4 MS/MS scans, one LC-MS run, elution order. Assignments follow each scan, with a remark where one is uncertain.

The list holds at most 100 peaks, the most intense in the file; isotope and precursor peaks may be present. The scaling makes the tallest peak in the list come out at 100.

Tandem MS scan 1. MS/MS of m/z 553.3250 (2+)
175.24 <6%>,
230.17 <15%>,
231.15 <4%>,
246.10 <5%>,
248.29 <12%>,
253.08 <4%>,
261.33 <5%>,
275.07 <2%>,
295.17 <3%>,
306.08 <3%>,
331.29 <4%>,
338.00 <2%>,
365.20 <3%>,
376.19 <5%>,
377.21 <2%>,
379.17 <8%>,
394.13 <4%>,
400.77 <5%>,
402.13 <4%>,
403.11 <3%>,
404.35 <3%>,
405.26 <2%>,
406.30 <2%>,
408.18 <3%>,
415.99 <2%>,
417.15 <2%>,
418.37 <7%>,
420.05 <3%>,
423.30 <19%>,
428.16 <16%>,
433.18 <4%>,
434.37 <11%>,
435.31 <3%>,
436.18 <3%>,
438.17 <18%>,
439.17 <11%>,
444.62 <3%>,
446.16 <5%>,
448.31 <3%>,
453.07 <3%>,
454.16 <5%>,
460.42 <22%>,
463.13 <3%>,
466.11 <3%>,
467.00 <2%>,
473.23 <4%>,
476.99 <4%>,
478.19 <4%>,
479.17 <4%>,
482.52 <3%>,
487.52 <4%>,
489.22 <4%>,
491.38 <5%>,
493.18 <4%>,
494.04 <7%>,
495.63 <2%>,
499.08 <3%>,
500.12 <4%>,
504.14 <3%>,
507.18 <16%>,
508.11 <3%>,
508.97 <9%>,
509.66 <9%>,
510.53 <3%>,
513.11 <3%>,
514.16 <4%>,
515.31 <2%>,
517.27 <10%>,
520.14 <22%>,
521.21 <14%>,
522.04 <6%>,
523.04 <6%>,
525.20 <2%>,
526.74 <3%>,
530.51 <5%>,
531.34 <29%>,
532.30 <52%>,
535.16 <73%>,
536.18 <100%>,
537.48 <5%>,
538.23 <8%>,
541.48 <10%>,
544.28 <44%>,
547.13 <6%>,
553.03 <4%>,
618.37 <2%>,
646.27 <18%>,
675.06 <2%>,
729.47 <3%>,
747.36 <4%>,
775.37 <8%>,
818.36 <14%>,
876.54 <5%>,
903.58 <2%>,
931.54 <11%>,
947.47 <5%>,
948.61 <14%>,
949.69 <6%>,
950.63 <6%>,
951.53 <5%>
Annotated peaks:
- 460.42: y4+
- 775.37: y7+ +SVE
- 517.27: b3+ +[TMT6plex]-TSV
- 646.27: b4+ +E
- 747.36: b5+ +T
- 818.36: b6+ +A
- 931.54: b7+ +L
- 489.22: a3+
- 544.28: parent-H2O++
Top hit: [TMT6plex]-TSVETALR
Match confidence: more likely than not

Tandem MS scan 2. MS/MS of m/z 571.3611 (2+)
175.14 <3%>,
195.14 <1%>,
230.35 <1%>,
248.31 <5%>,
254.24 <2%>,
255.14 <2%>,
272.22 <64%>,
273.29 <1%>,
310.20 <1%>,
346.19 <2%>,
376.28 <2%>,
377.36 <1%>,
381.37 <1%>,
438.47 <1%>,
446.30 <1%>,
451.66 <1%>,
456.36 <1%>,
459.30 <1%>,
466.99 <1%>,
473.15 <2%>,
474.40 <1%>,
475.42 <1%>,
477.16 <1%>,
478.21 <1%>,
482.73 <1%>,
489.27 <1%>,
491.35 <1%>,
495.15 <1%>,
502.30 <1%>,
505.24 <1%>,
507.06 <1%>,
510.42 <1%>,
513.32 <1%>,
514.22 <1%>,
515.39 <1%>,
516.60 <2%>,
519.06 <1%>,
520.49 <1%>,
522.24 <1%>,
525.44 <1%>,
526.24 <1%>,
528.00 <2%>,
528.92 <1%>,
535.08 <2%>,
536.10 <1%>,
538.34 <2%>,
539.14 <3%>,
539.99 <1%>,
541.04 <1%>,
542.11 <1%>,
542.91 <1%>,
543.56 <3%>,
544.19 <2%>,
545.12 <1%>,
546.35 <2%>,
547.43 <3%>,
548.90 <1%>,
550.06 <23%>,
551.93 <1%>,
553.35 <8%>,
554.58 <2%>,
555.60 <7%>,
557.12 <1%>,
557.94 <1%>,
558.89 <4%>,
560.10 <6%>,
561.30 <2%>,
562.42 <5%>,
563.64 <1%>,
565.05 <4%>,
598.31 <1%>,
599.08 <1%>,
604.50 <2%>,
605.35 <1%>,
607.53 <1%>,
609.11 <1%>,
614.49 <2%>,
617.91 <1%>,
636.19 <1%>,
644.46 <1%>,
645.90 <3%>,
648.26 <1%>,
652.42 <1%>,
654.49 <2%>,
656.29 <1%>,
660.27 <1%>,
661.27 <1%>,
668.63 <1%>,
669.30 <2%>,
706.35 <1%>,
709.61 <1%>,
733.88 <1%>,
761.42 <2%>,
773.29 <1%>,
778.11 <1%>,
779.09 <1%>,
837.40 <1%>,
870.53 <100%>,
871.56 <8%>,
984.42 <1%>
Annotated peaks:
- 175.14: y1+ +R
- 272.22: y2+ +P
- 555.60: b3+ +[TMT6plex]-LLV
- 870.53: b6+ +VTD
- 562.42: parent-H2O++
- 871.56: b6+ isotope
Top hit: [TMT6plex]-LLVVTDPR
Match confidence: about even

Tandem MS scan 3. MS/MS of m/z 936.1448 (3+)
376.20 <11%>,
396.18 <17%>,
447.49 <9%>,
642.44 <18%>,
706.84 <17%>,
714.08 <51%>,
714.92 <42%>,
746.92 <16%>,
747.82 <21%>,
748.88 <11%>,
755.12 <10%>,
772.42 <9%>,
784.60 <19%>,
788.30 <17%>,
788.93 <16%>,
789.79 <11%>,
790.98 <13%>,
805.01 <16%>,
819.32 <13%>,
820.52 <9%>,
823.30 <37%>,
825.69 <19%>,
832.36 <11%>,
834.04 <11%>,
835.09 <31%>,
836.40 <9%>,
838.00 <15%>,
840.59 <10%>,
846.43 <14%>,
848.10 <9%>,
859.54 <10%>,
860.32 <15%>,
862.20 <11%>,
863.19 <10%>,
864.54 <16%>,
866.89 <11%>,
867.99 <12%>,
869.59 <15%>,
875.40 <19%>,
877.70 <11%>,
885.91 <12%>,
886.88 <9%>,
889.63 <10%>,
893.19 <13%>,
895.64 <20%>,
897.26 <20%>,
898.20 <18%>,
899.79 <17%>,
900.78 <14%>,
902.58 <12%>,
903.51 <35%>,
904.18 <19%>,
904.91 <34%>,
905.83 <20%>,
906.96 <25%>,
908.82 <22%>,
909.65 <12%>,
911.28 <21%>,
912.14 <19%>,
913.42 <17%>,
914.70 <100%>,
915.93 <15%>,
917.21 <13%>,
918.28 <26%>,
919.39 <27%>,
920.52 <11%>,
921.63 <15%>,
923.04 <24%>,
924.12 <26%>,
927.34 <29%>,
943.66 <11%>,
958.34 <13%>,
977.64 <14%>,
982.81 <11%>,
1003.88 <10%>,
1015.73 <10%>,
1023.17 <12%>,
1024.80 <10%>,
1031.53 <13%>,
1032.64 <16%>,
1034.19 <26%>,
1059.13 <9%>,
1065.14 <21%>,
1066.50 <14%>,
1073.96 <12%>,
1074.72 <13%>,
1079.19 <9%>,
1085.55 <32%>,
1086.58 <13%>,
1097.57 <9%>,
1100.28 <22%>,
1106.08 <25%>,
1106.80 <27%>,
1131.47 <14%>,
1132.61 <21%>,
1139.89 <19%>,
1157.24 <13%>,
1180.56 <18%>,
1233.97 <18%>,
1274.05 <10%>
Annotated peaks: nothing assigned
Top hit: unidentified

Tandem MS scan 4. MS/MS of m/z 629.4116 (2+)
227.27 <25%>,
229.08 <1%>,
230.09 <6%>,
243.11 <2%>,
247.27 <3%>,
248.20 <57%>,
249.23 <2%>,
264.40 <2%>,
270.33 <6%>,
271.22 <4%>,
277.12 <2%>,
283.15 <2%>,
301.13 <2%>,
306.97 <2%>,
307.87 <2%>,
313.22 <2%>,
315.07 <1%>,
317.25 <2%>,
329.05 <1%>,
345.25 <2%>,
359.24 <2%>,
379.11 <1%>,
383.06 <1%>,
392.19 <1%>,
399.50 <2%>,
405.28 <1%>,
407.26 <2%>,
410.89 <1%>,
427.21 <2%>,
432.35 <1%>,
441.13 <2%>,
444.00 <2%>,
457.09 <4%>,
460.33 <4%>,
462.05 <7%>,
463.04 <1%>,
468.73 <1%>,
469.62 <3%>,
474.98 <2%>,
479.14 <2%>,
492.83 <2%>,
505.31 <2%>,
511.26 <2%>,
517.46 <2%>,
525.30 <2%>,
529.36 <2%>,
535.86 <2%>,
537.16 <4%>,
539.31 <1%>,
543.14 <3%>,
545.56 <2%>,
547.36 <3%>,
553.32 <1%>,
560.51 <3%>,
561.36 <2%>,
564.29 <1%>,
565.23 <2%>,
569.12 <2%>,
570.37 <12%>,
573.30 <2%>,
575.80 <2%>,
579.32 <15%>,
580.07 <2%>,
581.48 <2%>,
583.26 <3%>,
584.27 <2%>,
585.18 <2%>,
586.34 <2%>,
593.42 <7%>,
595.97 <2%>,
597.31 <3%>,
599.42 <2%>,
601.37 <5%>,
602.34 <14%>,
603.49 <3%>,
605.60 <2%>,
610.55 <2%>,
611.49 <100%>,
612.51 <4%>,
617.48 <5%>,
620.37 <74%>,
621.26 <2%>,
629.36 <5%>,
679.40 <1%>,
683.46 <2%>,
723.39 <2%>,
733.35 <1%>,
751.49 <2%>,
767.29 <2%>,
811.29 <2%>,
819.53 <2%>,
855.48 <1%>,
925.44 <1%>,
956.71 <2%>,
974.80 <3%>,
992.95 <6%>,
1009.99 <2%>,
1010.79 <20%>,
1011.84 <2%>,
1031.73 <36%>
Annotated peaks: nothing assigned
Top hit: not identified

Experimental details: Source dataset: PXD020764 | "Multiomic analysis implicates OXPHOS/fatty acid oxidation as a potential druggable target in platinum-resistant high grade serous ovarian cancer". This sample is of Homo sapiens origin. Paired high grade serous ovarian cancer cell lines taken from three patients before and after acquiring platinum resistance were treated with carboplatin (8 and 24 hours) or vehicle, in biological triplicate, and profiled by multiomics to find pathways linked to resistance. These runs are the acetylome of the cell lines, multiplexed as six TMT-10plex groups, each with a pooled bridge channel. Recorded for this sample: material: cells; health: high grade serous ovarian cancer; extract: acetyl-lysine peptide enrichment (acetylome); multiplexed conditions: cell line pairs (platinum-sensitive and resistant), carboplatin 8 h, 24 h or vehicle, plus bridge channel. Protein digestion was performed with trypsin. How were the spectra acquired? On Orbitrap Fusion, using CID. Fragment masses are of low resolution, good to about 0.5 m/z.